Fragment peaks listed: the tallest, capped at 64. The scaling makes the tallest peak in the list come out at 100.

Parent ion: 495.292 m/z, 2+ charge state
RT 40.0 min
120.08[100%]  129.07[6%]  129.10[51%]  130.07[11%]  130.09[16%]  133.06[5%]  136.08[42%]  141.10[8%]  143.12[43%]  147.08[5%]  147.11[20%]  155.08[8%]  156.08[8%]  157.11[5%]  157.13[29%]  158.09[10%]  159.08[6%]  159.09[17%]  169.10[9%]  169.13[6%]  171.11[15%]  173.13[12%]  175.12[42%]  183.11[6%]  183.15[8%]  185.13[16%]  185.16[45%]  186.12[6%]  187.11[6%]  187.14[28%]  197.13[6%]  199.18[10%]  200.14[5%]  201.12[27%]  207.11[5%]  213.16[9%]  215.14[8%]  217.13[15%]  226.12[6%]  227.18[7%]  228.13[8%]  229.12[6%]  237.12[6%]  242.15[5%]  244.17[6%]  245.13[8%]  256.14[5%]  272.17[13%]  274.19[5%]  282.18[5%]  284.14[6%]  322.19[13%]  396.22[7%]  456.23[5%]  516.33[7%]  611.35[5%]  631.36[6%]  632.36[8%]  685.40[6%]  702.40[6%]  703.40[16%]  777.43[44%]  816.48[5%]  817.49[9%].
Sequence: VIGGLVEFR
Posterior probability: 0.30
Peaks accounted for:
120.08 → Imm-F
185.16 → a2
777.43 → y7
175.12 → y1
322.19 → y2
158.09 → y1-NH3
213.16 → b2
228.13 → int IGG
702.40 → y6-H2O
157.11 → y1-H2O

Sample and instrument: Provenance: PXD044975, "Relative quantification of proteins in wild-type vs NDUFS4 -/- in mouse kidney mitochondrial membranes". The sample was prepared from Mus musculus. The sample: material: kidney mitochondrial membranes; genotype: wild type; health: healthy; time: age 4-5 weeks. Enzyme used for proteolysis: trypsin. Instrument: Q Exactive HF; fragmentation: HCD.